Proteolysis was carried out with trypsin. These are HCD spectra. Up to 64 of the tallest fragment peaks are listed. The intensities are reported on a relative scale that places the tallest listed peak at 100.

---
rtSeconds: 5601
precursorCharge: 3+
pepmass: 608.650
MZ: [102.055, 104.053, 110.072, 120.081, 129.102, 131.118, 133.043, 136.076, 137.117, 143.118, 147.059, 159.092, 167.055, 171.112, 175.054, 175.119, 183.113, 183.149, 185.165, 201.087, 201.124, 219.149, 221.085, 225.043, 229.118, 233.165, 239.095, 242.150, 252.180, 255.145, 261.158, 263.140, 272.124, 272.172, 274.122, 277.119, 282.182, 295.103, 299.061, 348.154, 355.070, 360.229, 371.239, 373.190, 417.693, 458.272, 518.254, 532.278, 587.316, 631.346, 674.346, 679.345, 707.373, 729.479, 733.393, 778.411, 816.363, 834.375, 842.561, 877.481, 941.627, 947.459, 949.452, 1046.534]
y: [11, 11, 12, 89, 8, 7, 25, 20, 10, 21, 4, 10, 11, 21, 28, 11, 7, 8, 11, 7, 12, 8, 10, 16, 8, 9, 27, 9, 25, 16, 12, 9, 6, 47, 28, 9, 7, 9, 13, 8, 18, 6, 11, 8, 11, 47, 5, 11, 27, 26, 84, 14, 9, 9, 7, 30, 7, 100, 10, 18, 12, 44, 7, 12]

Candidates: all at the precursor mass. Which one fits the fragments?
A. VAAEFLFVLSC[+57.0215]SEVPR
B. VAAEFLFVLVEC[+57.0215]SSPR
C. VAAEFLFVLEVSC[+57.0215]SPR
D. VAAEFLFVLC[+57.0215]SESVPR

Result: D, VAAEFLFVLC[+57.0215]SESVPR. The number of matched b and y ions is 14 for A, 12 for B, 12 for C and 16 for D.

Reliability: almost certain, 99%
Fragment matches: 834.375: y7 | 120.081: F immonium | 674.346: y6 | 458.272: y4 | 272.172: y2 | 947.459: y8 | 778.411: b7 | 274.122: internal LC[+57.0215] | 587.316: y5 | 631.346: b6 | 133.043: C(cam) immonium | 143.118: a2 | 171.112: b2 | 877.481: b8 | 255.145: y2-NH3 | 1046.534: y9 | 261.158: internal FL | 417.693: y7²⁺ | 371.239: y3 | 102.055: E immonium | 175.119: y1 | 233.165: internal FL-CO | 242.150: b3 | 277.119: internal EF | 373.190: internal VLC[+57.0215] | 348.154: internal AEF | 816.363: y7-H2O | 201.087: internal AE | 272.124: internal AAE | 360.229: internal LFV | 518.254: b5